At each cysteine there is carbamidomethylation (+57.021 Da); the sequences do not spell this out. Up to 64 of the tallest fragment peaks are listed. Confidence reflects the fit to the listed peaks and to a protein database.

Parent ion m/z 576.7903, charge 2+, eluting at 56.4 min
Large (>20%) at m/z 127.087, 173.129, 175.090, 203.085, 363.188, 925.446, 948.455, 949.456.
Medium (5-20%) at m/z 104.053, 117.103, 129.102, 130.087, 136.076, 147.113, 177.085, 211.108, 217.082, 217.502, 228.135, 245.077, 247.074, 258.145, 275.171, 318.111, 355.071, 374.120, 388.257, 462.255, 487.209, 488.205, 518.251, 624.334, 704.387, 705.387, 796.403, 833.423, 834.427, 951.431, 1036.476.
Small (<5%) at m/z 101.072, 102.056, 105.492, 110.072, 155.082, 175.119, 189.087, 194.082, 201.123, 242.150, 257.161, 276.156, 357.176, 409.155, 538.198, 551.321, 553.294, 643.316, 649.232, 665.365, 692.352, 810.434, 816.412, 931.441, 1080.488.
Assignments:
147.11 → y1 +K
275.17 → y2 +Q
388.26 → y3 +I
551.32 → y4 +Y
665.37 → y5 +N
796.40 → y6 +M
925.45 → y7 +E
228.14 → b2 +VQ
357.18 → b3 +E
129.10 → y1-H2O
130.09 → y1-NH3
257.16 → y2-H2O
258.15 → y2-NH3
1036.48 → y8-NH3
518.25 → y8-H2O^2
211.11 → b2-NH3
101.07 → Imm-Q
102.06 → Imm-E
104.05 → Imm-M
136.08 → Imm-Y
Top hit: VQEMNYIQK [99%]
Molecular formula: C50H81N13O16S; Theoretical neutral mass: 1151.5645 Da; Matched intensity: 22%
Looks chimeric with: AMDEEIVSEK [z=2] - b2 203.09, y2 276.16, b3 318.11, y3 363.19, y4 462.26, y6 704.39, y7 833.42, y8 948.46

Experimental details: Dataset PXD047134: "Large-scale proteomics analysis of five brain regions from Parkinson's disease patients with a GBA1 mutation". Sampled organism(s): Homo sapiens. Recorded for this sample: material: brain tissue; clinical group: idiopathic Parkinson's disease. Proteolytic enzyme: trypsin. The instrument was Q Exactive HF, and the fragmentation method was HCD.